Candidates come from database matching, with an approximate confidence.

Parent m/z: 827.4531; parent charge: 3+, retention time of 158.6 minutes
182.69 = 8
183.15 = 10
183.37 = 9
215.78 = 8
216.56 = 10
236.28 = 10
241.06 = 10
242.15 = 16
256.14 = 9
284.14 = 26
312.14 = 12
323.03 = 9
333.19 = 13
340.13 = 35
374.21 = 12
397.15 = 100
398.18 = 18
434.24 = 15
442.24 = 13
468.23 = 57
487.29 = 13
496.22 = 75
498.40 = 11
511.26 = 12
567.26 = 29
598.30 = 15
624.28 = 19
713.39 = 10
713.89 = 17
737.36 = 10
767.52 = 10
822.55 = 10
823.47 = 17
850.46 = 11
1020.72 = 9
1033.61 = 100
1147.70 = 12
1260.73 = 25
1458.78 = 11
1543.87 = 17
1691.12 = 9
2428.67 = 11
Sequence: C(+39.99)PVGVAGLISPWNLPLYLLTWK (0.75)
Assigned peaks:
| m/z | ion |
|---|---|
| 241.06 | b2 |
| 242.15 | int. AGL |
| 256.14 | int. PW-CO |
| 284.14 | int. PW |
| 312.14 | a3 |
| 333.19 | y2 |
| 340.13 | b3 |
| 374.21 | int. PLY |
| 397.15 | b4 |
| 398.18 | int. PWN |
| 434.24 | y3 |
| 468.23 | a5 |
| 487.29 | int. LPLY |
| 496.22 | b5 |
| 511.26 | int. PWNL |
| 567.26 | b6 |
| 624.28 | b7 |
| 737.36 | b8 |
| 823.47 | y6 |
| 850.46 | b9 |
| 1033.61 | y8 |
| 1260.73 | y10 |
| 1543.87 | y12 |

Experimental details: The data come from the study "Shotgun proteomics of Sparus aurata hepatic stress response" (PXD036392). In terms of species, the sample is from Sparus aurata. The sample: material: liver; trial: net handling; time: 45 days. The peptides result from digestion with trypsin. Data were collected on Q Exactive.